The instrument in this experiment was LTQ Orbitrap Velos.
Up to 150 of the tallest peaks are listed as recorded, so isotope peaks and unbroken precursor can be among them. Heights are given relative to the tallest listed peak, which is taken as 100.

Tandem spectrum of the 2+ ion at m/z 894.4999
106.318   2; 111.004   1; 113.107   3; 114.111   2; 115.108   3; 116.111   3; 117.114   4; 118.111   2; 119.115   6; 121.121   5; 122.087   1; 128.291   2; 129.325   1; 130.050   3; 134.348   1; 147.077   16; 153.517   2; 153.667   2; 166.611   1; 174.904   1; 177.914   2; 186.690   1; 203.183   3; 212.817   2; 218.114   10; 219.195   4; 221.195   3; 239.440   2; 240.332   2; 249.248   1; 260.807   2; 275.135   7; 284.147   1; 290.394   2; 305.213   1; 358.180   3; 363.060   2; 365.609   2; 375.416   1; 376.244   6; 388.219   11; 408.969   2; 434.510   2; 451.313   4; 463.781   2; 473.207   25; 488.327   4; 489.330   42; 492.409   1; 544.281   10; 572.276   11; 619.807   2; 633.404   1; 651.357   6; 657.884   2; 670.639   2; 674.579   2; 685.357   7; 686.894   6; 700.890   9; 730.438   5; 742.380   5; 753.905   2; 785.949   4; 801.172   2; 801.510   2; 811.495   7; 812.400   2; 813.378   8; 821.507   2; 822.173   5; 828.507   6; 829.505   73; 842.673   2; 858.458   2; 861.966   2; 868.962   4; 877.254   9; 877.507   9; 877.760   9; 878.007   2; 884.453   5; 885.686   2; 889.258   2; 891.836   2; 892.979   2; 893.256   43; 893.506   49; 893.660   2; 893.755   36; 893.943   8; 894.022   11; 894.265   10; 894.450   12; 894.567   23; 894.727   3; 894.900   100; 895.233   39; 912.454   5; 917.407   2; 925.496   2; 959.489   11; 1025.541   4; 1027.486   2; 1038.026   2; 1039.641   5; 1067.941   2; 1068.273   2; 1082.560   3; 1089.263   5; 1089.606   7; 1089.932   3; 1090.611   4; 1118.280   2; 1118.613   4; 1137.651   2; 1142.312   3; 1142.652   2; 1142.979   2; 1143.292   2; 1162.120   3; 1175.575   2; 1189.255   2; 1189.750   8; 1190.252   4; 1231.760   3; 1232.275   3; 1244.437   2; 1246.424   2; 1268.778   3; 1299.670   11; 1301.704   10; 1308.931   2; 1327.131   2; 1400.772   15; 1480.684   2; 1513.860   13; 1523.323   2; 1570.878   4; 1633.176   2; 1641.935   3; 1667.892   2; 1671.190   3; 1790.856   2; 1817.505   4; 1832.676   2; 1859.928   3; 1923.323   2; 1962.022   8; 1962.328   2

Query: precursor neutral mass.
Computed: 1786.985 Da. Method: (m/z − 1.00728) × 2.

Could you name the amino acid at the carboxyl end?
Glutamine (Q).

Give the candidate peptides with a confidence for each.
(itraq8)-AIPGSVPIM(ox)DVLGAQ
Confidence: near certain

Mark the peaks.
829.51 [b6] | 489.33 [b2] | 473.21 [internal PIM(ox)D] | 147.08 [y1] | 1400.77 [b11] | 1513.86 [b12] | 388.22 [y4] | 1299.67 [y13] | 959.49 [y9] | 572.28 [internal PIM(ox)DV] | 1301.70 [b10] | 218.11 [y2] | 811.50 [b6-18] | 275.14 [y3] | 685.36 [y7-64] | 376.24 [b1] | 119.12 [reporter ion] | 1039.64 [b8] | 730.44 [b5] | 121.12 [reporter ion] | 1570.88 [b13] | 117.11 [reporter ion] | 113.11 [reporter ion] | 115.11 [reporter ion] | 130.05 [y1-17] | 358.18 [internal PIM(ox)] | 116.11 [reporter ion] | 1641.94 [b14] | 801.51 [a6] | 118.11 [reporter ion] | 114.11 [reporter ion] | 305.21 [cleaved tag]

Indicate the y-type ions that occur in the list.
y1, y2, y3, y4, y9 and y13.

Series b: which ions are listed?
b1, b2, b5, b6, b8, b10, b11, b12, b13 and b14.

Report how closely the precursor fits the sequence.
Calculation gives m/z 894.4976, hence an error of +2.6 ppm.

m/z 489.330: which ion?
What appears at m/z 489.330 is b2, namely the first 2 residues (AI), charge 1+.